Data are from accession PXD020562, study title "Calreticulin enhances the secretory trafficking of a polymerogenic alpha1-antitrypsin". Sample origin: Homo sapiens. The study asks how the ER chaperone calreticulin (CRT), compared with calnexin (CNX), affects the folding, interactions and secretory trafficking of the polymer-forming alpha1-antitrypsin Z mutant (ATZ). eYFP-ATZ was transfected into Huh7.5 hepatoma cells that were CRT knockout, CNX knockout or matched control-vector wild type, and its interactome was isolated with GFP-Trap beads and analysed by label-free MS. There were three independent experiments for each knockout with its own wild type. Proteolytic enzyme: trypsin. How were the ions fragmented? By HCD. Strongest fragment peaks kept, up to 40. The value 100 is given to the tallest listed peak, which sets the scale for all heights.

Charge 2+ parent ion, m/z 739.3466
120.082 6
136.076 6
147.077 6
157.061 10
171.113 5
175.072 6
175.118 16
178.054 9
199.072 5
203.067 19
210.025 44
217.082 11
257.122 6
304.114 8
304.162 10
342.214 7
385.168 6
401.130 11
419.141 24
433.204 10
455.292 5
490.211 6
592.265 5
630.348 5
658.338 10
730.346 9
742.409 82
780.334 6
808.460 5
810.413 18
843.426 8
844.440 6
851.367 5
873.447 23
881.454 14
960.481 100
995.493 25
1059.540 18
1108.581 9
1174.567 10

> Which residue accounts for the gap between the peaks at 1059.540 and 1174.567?
Gap 115.027: aspartate (D), residue mass 115.027.

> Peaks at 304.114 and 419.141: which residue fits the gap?
The two peaks differ by 115.027; this matches aspartate (D), residue mass 115.027.

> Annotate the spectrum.
a2 at 175.072, y1 at 175.118, int DT-H2O at 199.072, b2 at 203.067, int DT at 217.082, b3 at 304.114, y2 at 304.162, b4-H2O at 401.130, b4 at 419.141, y3 at 433.204, parent-H2O++ at 730.346, y6 at 742.409, y7 at 873.447, y8 at 960.481, y9 at 1059.540, y10 at 1174.567

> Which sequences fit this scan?
SDTDVSMPLVEER
Match confidence: high, 99%

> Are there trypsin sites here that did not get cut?
None present.

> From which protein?
Queuosine 5'-phosphate N-glycosylase/hydrolase (QNG1, Q5T6V5), residues 136 to 148.